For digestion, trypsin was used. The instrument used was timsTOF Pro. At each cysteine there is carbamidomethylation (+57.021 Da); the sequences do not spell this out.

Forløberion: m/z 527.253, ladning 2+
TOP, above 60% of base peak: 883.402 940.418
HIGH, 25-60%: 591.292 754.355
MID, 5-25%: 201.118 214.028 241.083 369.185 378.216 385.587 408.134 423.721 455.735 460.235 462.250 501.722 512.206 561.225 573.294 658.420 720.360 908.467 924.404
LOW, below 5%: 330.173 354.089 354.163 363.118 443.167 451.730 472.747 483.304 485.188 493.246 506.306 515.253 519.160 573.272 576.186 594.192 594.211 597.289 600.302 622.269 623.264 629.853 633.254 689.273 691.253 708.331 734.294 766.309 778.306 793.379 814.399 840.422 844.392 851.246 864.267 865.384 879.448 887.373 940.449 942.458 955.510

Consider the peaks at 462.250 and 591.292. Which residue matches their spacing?
The peaks are 129.042 apart, matching glutamate (E) with residue mass 129.043.

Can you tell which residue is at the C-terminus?
Lysine [K].

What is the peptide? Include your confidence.
LGEYEDISK
Match probability: 0.99

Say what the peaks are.
408.13 → int(YED)
462.25 → y4
591.29 → y5
689.27 → b6-H2O
754.36 → y6
865.38 → y7-H2O
883.40 → y7
940.42 → y8

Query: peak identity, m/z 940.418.
m/z 940.418: y8, the last 8 residues (GEYEDISK), charge 1+.